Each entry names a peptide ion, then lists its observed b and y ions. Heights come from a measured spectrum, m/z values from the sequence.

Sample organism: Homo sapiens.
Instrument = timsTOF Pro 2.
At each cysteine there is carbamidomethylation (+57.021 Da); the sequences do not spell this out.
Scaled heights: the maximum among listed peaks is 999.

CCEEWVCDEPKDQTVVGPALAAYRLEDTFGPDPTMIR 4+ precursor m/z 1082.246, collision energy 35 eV
321.069	942	b2
450.111	999	b3
579.154	671	b4
617.344	414	y5
968.879	385	b15^2+
1033.522	500	y18^2+
1130.969	728	b19^2+
1134.561	157	y10
1187.511	143	b20^2+
1195.612	728	y22^2+
1245.146	157	y23^2+
1268.402	143	b9

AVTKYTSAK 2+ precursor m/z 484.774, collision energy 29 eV
218.150	360	y2
272.160	422	b3
305.182	428	y3
406.230	902	y4
563.319	143	b5
569.293	931	y5
664.366	314	b6
697.388	480	y6
751.398	148	b7
798.436	999	y7
822.436	228	b8
897.504	217	y8

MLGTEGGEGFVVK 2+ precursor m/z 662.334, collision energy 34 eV
245.132	835	b2
302.153	611	b3
735.404	432	y7
792.425	492	y8
921.468	507	y9
1022.515	641	y10
1079.537	999	y11
1192.621	537	y12

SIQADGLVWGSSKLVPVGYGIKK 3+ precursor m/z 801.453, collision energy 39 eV
275.208	86	y2
329.182	362	b3
400.219	353	b4
431.263	413	y8^2+
445.313	215	y4
515.246	379	b5
608.377	388	y5
665.398	439	y6
685.352	172	b7
688.419	250	y13^2+
716.930	267	y14^2+
809.969	86	y15^2+
859.504	207	y16^2+
861.519	482	y8
916.046	86	y17^2+
944.556	207	y18^2+
960.588	267	y9
970.499	215	b9
1002.070	723	y19^2+
1027.521	198	b10
1037.588	672	y20^2+
1073.672	198	y10
1101.618	999	y21^2+
1201.767	431	y11
1288.799	181	y12
1375.831	103	y13
1618.932	388	y15

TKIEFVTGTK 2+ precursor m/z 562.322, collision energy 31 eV
230.150	423	b2
305.182	130	y3
343.234	141	b3
406.230	793	y4
472.277	109	b4
505.298	608	y5
652.366	337	y6
781.409	999	y7
819.461	119	b7
894.493	662	y8
1022.588	228	y9

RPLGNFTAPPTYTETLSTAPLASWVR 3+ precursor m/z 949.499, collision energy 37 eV
547.299	356	y4
658.343	931	b12^2+
828.473	914	y7
857.463	711	b8
899.510	339	y8
954.516	610	b9
995.518	169	y18^2+
1000.557	254	y9
1010.013	169	b19^2+
1031.036	390	y19^2+
1051.568	169	b10
1087.589	999	y10

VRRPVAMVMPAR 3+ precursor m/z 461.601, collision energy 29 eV
343.209	663	y3
405.742	504	b7^2+
412.278	168	b3
455.276	831	b8^2+
474.249	999	y4
520.796	475	b9^2+
573.318	623	y5
679.436	485	b6
704.358	228	y6
775.395	317	y7
909.545	603	b8
971.516	386	y9

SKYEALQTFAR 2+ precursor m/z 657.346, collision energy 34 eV
379.198	675	b3
393.224	473	y3
494.272	508	y4
508.240	666	b4
579.277	806	b5
622.331	710	y5
692.361	412	b6
735.415	631	y6
806.452	105	y7
921.468	561	b8
935.495	999	y8
1098.558	762	y9

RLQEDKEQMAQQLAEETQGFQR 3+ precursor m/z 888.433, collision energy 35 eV
507.267	485	y4
514.262	657	b8^2+
527.294	357	b4
579.782	428	b9^2+
615.301	357	b10^2+
679.330	728	b11^2+
717.852	400	y12^2+
736.374	143	y6
743.359	771	b12^2+
753.371	885	y13^2+
835.420	671	b14^2+
865.416	143	y7
899.458	185	b7
899.941	342	b15^2+
964.463	485	b16^2+
994.459	314	y8
1065.496	371	y9
1158.557	999	b9
1178.580	143	y10
1181.061	685	b20^2+
1229.594	442	b10
1306.639	314	y11
1434.697	757	y12

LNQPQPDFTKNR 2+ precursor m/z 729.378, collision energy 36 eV
289.162	133	y2
356.193	360	b3
453.246	586	b4
518.305	746	y4
581.304	693	b5
665.373	893	y5
678.357	346	b6
793.384	360	b7
877.453	719	y7
940.452	146	b8
1005.511	706	y8
1102.564	999	y9
1230.623	146	y10

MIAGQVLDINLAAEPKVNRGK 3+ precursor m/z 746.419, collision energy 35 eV
245.132	270	b2
316.169	359	b3
360.235	67	y3
373.190	118	b4
399.751	118	y7^2+
474.278	292	y4
501.249	208	b5
535.309	500	y10^2+
573.347	196	y5
591.851	95	y11^2+
600.317	118	b6
648.873	90	y12^2+
701.442	56	y6
705.415	129	y13^2+
762.928	67	y14^2+
798.494	129	y7
819.470	999	y15^2+
869.005	449	y16^2+
933.034	387	y17^2+
961.545	460	y18^2+
997.063	909	y19^2+
998.574	230	y9
1053.605	219	y20^2+
1069.611	129	y10
1168.639	67	b11
1182.695	123	y11
1296.738	56	y12
1409.822	62	y13
1524.849	354	y14
1637.933	56	y15

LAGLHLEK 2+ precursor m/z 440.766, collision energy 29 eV
389.239	437	y3
492.293	999	b5
526.298	172	y4
696.404	874	y6
734.420	406	b7
767.441	172	y7

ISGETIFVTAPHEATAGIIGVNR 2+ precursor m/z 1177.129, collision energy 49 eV
445.252	276	y4
558.336	999	y5
728.441	234	y7
847.456	680	b8
948.504	234	b9
971.563	255	y10
1019.541	531	b10
1100.606	213	y11
1116.594	510	b11
1334.718	489	y13
1382.695	957	b13
1405.755	468	y14
1506.802	446	y15
1605.871	935	y16